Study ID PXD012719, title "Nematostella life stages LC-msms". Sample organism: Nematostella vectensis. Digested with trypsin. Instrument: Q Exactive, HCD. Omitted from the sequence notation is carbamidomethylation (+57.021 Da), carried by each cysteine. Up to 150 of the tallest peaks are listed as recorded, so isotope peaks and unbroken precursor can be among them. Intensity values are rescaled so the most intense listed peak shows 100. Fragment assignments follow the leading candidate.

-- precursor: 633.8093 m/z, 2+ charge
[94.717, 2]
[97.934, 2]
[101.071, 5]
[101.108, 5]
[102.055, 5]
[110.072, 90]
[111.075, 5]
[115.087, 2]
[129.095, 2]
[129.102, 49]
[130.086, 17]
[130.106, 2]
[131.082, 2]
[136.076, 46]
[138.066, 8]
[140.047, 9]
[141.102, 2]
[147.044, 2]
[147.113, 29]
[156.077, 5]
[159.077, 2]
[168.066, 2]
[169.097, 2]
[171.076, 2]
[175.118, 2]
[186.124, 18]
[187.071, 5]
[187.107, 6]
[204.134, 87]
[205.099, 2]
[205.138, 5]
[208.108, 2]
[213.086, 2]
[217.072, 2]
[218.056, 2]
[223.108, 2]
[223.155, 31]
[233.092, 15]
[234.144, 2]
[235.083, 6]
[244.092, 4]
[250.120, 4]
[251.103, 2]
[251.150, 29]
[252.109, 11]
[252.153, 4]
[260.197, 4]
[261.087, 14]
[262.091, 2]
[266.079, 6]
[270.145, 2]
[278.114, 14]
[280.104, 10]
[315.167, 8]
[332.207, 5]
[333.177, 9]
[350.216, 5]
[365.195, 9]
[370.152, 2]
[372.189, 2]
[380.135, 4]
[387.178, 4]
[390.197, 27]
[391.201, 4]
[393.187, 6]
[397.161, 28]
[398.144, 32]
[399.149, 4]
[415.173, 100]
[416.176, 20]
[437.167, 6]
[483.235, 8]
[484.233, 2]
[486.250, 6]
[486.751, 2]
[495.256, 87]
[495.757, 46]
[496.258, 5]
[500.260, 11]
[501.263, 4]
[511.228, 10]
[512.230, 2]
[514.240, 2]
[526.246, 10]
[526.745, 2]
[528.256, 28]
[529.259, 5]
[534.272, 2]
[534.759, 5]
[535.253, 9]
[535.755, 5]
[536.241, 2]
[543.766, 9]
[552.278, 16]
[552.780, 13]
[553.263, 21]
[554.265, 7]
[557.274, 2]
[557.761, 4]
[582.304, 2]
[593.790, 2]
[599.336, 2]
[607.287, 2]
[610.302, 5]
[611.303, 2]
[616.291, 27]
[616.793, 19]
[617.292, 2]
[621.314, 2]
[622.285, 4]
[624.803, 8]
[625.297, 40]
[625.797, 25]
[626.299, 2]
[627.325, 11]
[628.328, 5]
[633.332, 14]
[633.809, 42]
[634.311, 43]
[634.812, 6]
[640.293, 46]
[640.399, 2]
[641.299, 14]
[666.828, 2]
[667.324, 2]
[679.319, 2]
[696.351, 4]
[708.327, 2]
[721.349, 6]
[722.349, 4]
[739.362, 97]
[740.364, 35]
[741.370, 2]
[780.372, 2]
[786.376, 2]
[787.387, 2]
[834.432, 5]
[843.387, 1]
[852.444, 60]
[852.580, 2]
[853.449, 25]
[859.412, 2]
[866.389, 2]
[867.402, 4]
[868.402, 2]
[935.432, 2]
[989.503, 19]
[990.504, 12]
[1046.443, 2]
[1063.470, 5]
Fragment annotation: 147.113 (y1 +K), 204.134 (y2 +G), 333.177 (y3 +E), 390.197 (y4 +G), 553.263 (y5 +Y), 640.293 (y6 +S), 739.362 (y7 +V), 852.444 (y8 +I), 989.503 (y9 +H), 495.256 (y9^2), 552.278 (y10^2 +N), 278.114 (b2 +YN), 415.173 (b3 +H), 528.256 (b4 +I), 627.325 (b5 +V), 129.102 (y1-H2O), 130.086 (y1-NH3), 186.124 (y2-H2O), 187.107 (y2-NH3), 315.167 (y3-H2O), 372.189 (y4-H2O), 535.253 (y5-H2O), 622.285 (y6-H2O), 721.349 (y7-H2O), 834.432 (y8-H2O), 486.250 (y9-H2O^2), 543.766 (y10-NH3^2), 261.087 (b2-NH3), 397.161 (b3-H2O), 398.144 (b3-NH3), 511.228 (b4-NH3), 610.302 (b5-NH3), 696.351 (b6-H2O), 859.412 (b7-H2O), 250.120 (a2), 387.178 (a3), 500.260 (a4), 624.803 (precursor-H2O^2), 625.297 (precursor-NH3^2), 633.809 (precursor^2), 159.077 (internal GE-CO), 187.071 (internal GE), 223.108 (internal SY-CO), 223.155 (internal HI-CO), 233.092 (internal SY-H2O), 244.092 (internal GEG), 251.103 (internal SY), 251.150 (internal HI), 252.109 (internal NH), 350.216 (internal HIV), 365.195 (internal NHI), 437.167 (internal SYGE), 101.108 (immonium K), 102.055 (immonium E), 110.072 (immonium H), 136.076 (immonium Y), 111.075 (immonium H isotope), 130.106 (y1-H2O isotope), 205.138 (y2 isotope), 252.153 (internal HI isotope), 262.091 (b2-NH3 isotope), 391.201 (y4 isotope), 399.149 (b3-NH3 isotope), 416.176 (b3 isotope), 486.751 (y9-H2O^2 isotope), 495.757 (y9^2 isotope), 496.258 (y9^2 2nd isotope), 501.263 (a4 isotope), 512.230 (b4-NH3 isotope), 529.259 (b4 isotope), 552.780 (y10^2 isotope), 554.265 (y5 isotope), 611.303 (b5-NH3 isotope), 625.797 (precursor-NH3^2 isotope), 626.299 (precursor-NH3^2 2nd isotope), 628.328 (b5 isotope), 634.311 (precursor^2 isotope), 634.812 (precursor^2 2nd isotope), 641.299 (y6 isotope), 722.349 (y7-H2O isotope), 740.364 (y7 isotope), 741.370 (y7 2nd isotope), 853.449 (y8 isotope), 990.504 (y9 isotope)
Peptide: YNHIVSYGEGK, 0.99
Formula: C57H83N15O18; Explained intensity: 86%; Bonds covered: 10 of 10; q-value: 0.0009; From protein: Elongation factor 1 beta central acidic region eukaryote domain-containing protein (NEMVEDRAFT_v1g173281, A7SQR0); Species: Nematostella vectensis; Neutral mass: 1265.604 Da; Residues the ladder does not order: none